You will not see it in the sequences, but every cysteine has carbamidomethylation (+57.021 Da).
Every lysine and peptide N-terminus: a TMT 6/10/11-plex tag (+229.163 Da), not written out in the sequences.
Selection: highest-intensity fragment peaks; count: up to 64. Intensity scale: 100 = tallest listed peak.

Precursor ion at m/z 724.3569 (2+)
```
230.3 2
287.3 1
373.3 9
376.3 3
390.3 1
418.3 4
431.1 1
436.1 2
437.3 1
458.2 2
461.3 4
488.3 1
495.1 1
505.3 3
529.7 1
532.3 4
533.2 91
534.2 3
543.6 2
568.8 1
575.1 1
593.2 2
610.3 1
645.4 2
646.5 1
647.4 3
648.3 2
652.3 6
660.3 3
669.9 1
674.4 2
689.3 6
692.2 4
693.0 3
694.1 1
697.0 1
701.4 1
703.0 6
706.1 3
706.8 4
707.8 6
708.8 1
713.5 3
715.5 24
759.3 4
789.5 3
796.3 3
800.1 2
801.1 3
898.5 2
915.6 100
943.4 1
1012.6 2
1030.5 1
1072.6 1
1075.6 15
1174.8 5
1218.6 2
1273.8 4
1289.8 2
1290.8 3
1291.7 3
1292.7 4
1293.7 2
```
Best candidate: GMDPENSDVVR - 0.99
Calculated mass: 1446.6976 Da
Error: +1.1 ppm
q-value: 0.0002
From protein: Uncharacterized protein (PAPYR_10728, A0ABQ8U5B0)
Residues: 221-231
Species: Paratrimastix pyriformis
Observed mass: 1446.699 Da
Interpreted peaks: 915.6 -> y8 | 533.2 -> b3 | 715.5 -> p-H2O^2+ | 1075.6 -> b8 | 373.3 -> y3 | 689.3 -> y6 | 759.3 -> b5 | 418.3 -> b2 | 1273.8 -> b10 | 534.2 -> b3 M+1 | 505.3 -> a3 | 898.5 -> y8-NH3

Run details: Source organism: Paratrimastix pyriformis. The sample: material: cells; tmt channels: differential centrifugation subcellular fractions (LOPIT). Proteins were digested with trypsin. Precursors were fragmented using CID; instrument: Orbitrap Fusion. Fragment tolerance: 0.5 m/z.